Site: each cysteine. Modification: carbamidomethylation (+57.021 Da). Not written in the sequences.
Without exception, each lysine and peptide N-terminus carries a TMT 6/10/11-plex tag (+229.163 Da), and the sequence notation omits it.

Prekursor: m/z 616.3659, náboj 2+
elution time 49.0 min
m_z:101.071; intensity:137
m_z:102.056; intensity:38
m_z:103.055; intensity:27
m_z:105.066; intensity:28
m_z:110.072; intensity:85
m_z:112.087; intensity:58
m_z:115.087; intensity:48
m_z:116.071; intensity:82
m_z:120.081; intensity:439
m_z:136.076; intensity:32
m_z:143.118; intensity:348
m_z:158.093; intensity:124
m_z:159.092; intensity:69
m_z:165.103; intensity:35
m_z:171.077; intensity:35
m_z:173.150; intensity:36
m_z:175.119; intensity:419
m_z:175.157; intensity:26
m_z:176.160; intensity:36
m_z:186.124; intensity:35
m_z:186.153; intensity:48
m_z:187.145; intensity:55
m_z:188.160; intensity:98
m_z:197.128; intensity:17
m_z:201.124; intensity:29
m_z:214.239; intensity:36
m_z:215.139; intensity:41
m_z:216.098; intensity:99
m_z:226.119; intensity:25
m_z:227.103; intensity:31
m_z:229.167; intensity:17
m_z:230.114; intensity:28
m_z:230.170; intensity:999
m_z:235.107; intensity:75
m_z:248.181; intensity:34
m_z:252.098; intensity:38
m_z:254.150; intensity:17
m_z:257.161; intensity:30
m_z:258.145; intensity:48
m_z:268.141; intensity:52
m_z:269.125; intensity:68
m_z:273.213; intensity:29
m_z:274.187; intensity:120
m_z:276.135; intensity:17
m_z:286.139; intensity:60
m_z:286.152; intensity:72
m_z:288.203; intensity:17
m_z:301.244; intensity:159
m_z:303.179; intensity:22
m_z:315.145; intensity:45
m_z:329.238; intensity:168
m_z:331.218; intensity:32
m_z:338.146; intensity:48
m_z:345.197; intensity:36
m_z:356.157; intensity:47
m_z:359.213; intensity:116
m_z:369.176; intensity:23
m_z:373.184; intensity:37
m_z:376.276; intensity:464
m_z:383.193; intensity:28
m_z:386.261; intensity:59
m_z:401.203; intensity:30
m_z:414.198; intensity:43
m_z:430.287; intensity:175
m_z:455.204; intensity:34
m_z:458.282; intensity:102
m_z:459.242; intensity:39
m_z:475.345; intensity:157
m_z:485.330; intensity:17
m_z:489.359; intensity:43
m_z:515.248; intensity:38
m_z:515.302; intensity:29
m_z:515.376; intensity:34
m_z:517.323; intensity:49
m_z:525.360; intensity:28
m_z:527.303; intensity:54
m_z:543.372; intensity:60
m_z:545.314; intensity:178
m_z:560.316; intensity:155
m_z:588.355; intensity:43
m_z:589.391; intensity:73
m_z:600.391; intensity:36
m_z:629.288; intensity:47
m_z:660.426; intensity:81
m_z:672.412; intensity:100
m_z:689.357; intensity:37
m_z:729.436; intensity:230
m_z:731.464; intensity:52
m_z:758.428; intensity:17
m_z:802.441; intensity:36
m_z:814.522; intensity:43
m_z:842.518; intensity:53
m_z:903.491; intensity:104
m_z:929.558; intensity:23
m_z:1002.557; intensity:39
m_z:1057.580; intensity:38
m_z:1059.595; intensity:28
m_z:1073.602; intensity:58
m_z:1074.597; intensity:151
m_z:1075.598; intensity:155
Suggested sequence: VTIEGLSQR
Chance of being right: 0.99
Could also be: none
Mods: only the fixed ones
Elemental formula: C50[13C]4H95N14[15N]O17
Monoisotopic mass: 1230.7135 Da
Matched intensity: 41%
From protein: Threonine synthase-like 2 (Thnsl2, Q80W22)
Residues: 465-473
Taxon: Mus musculus
Precursor neutral mass: 1230.717 Da
Order not fixed by the main ion series: none
Fragment matches:
imm. Q	101.071
imm. E	102.056
imm. R-17	112.087
y1-17	158.093
y1	175.119
whole tag	230.170
int(GLS)	258.145
y2-17	286.152
a1	301.244
y2	303.179
b1	329.238
y3-17	373.184
int(TIEG)	401.203
b2	430.287
a3	515.376
b3-18	525.360
b3	543.372
y5	560.316
b4	672.412
y6	689.357
b5	729.436
y7	802.441
a6	814.522
b6	842.518
y8	903.491
b7	929.558

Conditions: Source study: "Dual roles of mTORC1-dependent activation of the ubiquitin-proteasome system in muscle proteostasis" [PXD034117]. Biological source: Mus musculus. The sample: material: skeletal muscle. The digest was prepared with trypsin. MS instrument: Q Exactive HF.